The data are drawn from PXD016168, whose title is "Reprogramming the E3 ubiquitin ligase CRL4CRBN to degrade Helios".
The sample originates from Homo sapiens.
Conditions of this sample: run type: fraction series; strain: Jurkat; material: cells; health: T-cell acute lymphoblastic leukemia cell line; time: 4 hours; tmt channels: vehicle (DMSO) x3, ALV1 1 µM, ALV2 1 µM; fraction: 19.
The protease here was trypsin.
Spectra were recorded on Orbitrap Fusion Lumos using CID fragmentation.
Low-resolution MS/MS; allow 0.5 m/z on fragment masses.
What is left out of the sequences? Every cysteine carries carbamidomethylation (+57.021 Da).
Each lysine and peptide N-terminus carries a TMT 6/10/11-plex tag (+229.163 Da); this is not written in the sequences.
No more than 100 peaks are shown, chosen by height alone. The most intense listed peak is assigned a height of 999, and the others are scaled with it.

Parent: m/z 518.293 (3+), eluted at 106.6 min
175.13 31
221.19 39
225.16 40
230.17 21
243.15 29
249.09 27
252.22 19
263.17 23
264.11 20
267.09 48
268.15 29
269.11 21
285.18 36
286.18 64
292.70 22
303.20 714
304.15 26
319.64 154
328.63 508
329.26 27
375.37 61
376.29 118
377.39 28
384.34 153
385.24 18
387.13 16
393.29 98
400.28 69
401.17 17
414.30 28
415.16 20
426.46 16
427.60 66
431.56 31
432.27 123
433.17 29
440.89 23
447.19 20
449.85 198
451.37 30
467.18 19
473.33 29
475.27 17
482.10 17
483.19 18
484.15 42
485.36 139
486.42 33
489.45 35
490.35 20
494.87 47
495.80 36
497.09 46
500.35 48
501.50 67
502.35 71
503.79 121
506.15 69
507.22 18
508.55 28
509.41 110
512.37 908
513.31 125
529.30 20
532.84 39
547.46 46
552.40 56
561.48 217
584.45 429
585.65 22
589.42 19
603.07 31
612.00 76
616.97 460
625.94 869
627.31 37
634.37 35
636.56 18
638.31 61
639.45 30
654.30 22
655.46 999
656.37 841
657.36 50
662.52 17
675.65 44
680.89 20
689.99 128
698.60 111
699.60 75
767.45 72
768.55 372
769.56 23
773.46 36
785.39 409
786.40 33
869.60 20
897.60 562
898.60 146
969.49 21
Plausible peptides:
- GLLAALEHSEQR: 0.99
Formula: C64[13C]4H114N19[15N]O21
Calculated monoisotopic mass: 1551.8572 Da
Matched intensity: 69%
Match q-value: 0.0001
Precursor neutral mass: 1551.857 Da
Order taken from the database: G1-L2, L3-A4, H8-S9
Explained peaks:
mz,ion
655.46,b5
512.37,precursor-H2O^3+
625.94,b10^2+
656.37,y5
303.20,y2
897.60,b7
616.97,b10-H2O^2+
584.45,b4
785.39,y6
768.55,b6
561.48,b9^2+
384.34,y6-H2O^2+
898.60,b7 iso1
485.36,a3 or y8^2+
689.99,b11^2+
432.27,y3
393.29,y6^2+
400.28,b2
286.18,y2-NH3
638.31,y5-H2O
657.36,y5 iso1
285.18,y2-H2O
786.40,y6 iso1
175.13,y1
639.45,y5-H2O iso1
433.17,y3 iso1
769.56,b6 iso1
585.65,b4 iso1
969.49,y8
401.17,b2 iso1